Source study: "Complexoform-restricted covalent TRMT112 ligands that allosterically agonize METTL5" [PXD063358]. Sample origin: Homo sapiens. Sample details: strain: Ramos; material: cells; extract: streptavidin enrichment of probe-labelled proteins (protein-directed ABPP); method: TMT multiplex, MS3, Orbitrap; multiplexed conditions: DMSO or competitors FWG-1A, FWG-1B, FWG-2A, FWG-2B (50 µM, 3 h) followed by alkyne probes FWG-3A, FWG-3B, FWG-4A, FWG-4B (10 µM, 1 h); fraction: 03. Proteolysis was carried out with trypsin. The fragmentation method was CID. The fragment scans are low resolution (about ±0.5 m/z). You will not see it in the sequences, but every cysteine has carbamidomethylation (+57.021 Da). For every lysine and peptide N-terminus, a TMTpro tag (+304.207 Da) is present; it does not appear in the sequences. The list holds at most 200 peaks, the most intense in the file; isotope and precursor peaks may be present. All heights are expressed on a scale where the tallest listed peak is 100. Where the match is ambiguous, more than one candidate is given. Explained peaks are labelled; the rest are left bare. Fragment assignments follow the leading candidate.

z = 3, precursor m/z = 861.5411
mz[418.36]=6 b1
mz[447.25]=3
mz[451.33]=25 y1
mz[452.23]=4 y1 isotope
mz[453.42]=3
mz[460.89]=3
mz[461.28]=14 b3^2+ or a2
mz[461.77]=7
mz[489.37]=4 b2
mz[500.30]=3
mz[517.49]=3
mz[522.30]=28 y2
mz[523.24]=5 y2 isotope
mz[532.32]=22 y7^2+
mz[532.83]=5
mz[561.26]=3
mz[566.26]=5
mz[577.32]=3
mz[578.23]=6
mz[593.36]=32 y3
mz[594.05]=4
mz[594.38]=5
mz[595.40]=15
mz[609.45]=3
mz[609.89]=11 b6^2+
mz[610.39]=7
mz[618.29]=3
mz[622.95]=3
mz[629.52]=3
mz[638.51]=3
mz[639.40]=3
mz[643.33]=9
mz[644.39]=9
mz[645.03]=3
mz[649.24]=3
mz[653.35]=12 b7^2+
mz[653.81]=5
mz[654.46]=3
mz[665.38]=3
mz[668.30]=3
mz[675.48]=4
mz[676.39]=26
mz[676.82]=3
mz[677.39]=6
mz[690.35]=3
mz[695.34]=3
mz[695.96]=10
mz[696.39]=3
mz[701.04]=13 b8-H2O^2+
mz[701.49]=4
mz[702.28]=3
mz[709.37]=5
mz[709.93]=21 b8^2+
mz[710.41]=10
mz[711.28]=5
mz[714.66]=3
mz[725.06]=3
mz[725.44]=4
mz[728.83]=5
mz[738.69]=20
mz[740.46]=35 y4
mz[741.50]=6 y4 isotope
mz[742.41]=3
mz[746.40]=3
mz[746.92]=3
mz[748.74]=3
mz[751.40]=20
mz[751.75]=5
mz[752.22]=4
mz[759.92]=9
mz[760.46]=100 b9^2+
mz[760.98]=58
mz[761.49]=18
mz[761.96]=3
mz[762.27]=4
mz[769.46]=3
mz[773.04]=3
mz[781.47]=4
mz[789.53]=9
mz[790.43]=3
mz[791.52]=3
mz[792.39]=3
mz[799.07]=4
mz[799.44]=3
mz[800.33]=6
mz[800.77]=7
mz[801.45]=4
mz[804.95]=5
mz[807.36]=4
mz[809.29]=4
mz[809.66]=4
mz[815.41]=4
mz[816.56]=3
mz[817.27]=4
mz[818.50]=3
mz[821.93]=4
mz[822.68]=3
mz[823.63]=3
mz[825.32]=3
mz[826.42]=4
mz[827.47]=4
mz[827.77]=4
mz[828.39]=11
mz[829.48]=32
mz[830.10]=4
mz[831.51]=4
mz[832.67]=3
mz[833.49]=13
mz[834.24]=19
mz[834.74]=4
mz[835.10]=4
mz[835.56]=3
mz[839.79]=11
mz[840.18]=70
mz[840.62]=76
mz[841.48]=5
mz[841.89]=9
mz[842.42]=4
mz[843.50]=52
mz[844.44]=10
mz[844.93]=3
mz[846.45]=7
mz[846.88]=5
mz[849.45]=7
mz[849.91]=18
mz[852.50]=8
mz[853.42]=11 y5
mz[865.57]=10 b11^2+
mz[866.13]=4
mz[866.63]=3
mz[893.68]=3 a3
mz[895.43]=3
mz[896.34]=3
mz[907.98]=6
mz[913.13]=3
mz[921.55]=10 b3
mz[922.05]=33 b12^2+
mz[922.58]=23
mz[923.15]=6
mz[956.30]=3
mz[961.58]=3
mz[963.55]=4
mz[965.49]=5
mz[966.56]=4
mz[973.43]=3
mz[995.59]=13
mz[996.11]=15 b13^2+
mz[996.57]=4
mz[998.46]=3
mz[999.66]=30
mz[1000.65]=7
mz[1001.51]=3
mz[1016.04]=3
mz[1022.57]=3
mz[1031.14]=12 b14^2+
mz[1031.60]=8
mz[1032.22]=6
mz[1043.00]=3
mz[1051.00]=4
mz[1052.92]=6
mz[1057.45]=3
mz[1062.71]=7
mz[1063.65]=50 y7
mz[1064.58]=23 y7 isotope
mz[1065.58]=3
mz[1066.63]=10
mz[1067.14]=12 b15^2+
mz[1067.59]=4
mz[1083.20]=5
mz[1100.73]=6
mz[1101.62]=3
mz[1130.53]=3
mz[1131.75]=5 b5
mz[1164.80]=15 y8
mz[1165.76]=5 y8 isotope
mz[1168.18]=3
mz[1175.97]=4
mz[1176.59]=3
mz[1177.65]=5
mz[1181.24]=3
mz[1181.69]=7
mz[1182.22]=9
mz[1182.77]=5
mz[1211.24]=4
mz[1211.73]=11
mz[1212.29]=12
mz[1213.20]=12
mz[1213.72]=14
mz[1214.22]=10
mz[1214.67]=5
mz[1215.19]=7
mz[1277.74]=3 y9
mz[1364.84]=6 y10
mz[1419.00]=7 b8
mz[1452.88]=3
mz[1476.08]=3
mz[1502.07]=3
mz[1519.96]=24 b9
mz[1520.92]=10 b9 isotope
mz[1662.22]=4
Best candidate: LAKPLSSLTPLIM(ox)AAK - 0.99
PTMs: oxidation on M13; Molecular formula: C100[13C]21H211N21[15N]6O30S; Monoisotopic mass: 2581.6063 Da; Precursor error: -1.9 ppm; Share of listed intensity explained: 33%; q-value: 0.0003; Source protein: Serine/threonine-protein kinase PAK 2 (PAK2, Q13177); Position in protein: 502-517; Precursor neutral mass: 2581.601 Da